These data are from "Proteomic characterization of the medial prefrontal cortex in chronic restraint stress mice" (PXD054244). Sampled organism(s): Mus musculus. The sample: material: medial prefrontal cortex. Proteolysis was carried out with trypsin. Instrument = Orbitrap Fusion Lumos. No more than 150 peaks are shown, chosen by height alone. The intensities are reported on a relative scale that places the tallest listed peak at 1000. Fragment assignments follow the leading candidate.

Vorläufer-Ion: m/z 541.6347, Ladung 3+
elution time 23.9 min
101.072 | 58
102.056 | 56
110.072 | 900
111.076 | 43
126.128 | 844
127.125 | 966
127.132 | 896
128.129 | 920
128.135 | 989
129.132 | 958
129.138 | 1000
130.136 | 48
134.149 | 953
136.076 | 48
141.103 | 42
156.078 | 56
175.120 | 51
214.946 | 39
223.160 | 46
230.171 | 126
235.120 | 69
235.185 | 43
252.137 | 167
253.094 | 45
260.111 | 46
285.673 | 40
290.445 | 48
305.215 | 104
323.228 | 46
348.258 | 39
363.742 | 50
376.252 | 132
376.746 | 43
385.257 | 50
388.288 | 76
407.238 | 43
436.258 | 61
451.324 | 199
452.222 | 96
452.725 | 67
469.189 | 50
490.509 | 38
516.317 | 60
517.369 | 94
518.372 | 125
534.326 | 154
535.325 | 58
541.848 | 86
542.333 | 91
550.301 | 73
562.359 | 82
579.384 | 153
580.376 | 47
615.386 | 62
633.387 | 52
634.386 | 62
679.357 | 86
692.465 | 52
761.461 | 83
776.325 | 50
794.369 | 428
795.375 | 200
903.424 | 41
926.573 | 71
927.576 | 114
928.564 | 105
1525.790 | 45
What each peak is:
451.32	y1
579.38	y2
692.47	y3
436.26	b1
550.30	b2
679.36	b3
794.37	b4
562.36	y2-NH3
101.07	Imm-Q
102.06	Imm-E
110.07	Imm-H
305.22	whole tag
126.13	tag reporter
127.13	tag reporter
127.13	tag reporter
128.13	tag reporter
128.14	tag reporter
129.13	tag reporter
129.14	tag reporter
130.14	tag reporter
134.15	tag reporter
111.08	Imm-H 13C
795.38	b4 13C
Proposed peptides: {"(+304.21)-MNEDHIQK(+304.21)": "firm, 99%"}
Modified residues: a TMTpro tag on the N-terminus and a TMTpro tag on K8 | Formula: C57[13C]14H117N15[15N]4O21S | Error: +4.9 ppm | Matched intensity: 77% | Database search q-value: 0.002 | Source protein: Serine/threonine-protein kinase RIO3 (Riok3, Q9DBU3) | Protein positions: 491-498 | Organism: Mus musculus | Neutral mass: 1621.882 Da | Residues the ladder does not order: none